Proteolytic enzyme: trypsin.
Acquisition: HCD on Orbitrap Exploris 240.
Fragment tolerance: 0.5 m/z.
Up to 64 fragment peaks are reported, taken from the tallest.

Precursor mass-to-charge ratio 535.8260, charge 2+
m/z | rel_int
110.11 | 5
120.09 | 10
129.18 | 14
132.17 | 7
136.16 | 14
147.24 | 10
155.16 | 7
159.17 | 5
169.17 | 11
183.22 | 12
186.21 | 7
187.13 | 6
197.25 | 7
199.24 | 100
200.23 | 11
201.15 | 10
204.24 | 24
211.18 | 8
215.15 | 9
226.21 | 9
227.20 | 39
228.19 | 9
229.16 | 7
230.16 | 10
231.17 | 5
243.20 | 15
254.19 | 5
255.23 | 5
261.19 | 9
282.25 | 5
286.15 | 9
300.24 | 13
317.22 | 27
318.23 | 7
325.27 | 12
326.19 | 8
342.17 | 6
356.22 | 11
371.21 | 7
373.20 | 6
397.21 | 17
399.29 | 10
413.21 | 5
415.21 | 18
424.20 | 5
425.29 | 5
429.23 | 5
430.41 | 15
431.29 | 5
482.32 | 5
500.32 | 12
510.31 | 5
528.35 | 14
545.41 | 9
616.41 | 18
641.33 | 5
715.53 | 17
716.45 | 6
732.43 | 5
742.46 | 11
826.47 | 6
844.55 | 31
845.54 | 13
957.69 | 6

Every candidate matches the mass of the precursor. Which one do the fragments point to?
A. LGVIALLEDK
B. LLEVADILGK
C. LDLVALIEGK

B; LLEVADILGK. Totals of matched b and y ions: 2 for A, 12 for B and 5 for C.

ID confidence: very strong
Marked peaks:
129.18 y1-H2O
147.24 y1
186.21 y2-H2O
199.24 a2
204.24 y2
227.20 b2
300.24 y3-NH3
317.22 y3
356.22 b3
430.41 y4
431.29 y4 13C
528.35 y5-NH3
545.41 y5
616.41 y6
641.33 b6
715.53 y7
716.45 y7 13C
826.47 y8-H2O
844.55 y8
845.54 y8 13C
957.69 y9